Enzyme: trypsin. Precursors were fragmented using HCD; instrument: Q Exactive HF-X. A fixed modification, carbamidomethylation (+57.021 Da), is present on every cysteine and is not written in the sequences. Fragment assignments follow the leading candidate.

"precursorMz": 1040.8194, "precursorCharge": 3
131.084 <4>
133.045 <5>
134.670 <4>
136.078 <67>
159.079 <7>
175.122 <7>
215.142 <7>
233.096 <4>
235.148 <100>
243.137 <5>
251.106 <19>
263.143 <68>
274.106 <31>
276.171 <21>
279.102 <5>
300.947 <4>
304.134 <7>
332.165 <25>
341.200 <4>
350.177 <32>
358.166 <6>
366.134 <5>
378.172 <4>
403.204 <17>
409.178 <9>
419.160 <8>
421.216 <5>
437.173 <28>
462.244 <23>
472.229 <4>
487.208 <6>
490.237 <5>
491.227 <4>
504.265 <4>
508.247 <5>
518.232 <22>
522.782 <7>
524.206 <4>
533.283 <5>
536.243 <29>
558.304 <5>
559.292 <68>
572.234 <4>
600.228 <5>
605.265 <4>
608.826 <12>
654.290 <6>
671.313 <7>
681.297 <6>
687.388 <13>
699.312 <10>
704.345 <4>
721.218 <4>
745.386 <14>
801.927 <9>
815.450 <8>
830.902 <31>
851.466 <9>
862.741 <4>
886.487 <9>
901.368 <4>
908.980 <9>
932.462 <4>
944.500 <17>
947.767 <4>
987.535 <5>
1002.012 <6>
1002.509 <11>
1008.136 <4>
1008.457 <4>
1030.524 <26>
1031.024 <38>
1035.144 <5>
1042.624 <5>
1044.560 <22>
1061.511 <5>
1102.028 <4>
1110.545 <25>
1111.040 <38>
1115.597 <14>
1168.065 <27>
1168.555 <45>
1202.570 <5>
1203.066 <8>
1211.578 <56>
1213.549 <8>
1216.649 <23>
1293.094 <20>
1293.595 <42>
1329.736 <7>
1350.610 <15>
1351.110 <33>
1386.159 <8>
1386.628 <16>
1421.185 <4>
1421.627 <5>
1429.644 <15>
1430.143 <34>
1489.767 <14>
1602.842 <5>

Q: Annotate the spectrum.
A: 131.084: internal SA-CO | 133.045: imm. C(cam) | 136.078: imm. Y | 159.079: internal SA | 175.122: y1 | 215.142: internal IT | 233.096: internal YS-H2O | 235.148: a2 | 251.106: internal YS | 263.143: b2 | 274.106: internal SAD | 276.171: y2 | 279.102: internal DY | 332.165: b3-H2O | 350.177: b3 | 366.134: internal DYS | 403.204: b4-H2O | 421.216: b4 | 437.173: internal YSAD | 508.247: a5 | 518.232: b5-H2O | 522.782: y10++ | 536.243: b5 | 558.304: y11++ | 559.292: y5 | 608.826: y12++ | 671.313: a6 | 681.297: b6-H2O | 687.388: y6 | 699.312: b6 | 745.386: y14++ | 801.927: y15++ | 815.450: y7 | 851.466: y16++ | 886.487: y8 | 901.368: b8 | 908.980: y17++ | 944.500: y18++ | 987.535: y9 | 1002.012: y19++ | 1002.509: y19++ iso1 | 1030.524: y20++ | 1031.024: y20++ iso1 | 1035.144: p-NH3+++ | 1044.560: y10 | 1102.028: y21-NH3++ | 1110.545: y21++ | 1111.040: y21++ iso1 | 1115.597: y11 | 1168.065: y22++ | 1202.570: y23-H2O++ | 1203.066: y23-NH3++ | 1211.578: y23++ | 1216.649: y12 | 1293.094: y24++ | 1293.595: y24++ iso1 | 1329.736: y13 | 1350.610: y25++ | 1351.110: y25++ iso1 | 1429.644: y27++ | 1430.143: y27++ iso1 | 1489.767: y14 | 1602.842: y15

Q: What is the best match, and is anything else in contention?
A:
  VYSADYSDCGDADVICITAGTAQKPGETR (confidence 0.99)

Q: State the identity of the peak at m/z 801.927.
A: At m/z 801.927 the ion is y15++, which denotes the last 15 residues (ICITAGTAQKPGETR), charge 2+.

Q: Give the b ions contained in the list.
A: b2, b3, b4, b5, b6 and b8.

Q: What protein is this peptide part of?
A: L-lactate dehydrogenase (ldh, A0A2X0QQL6, Brochothrix thermosphacta), residues 65 to 93.